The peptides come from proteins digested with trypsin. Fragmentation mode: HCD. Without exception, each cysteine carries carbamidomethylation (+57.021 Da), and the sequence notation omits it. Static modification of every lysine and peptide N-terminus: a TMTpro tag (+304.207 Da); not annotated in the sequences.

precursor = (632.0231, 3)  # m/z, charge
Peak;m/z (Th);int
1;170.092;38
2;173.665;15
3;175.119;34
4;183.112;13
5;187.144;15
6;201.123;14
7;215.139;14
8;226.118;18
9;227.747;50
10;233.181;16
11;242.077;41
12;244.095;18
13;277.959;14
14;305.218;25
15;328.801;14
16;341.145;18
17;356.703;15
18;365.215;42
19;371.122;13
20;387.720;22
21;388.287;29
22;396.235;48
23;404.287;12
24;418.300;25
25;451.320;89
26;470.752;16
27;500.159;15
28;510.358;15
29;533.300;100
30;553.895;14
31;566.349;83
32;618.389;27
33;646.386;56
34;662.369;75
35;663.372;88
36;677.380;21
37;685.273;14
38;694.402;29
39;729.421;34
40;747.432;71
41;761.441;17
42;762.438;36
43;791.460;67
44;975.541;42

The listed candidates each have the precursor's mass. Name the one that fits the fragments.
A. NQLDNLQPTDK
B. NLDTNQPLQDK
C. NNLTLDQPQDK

C, peptide NNLTLDQPQDK.

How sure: 0.99
Matched peaks: internal-LT-CO at 187.144, internal-LT at 215.139, internal-QP at 226.118, internal-DQ at 244.095, internal-DQP at 341.145, y4-NH3(2+) at 387.720, y4(2+) at 396.235, y1 at 451.320, b2 at 533.300, y2 at 566.349, a3 at 618.389, b3 at 646.386, y3-NH3 at 677.380, y3 at 694.402, b4-H2O at 729.421, b4 at 747.432, y4 at 791.460, b6 at 975.541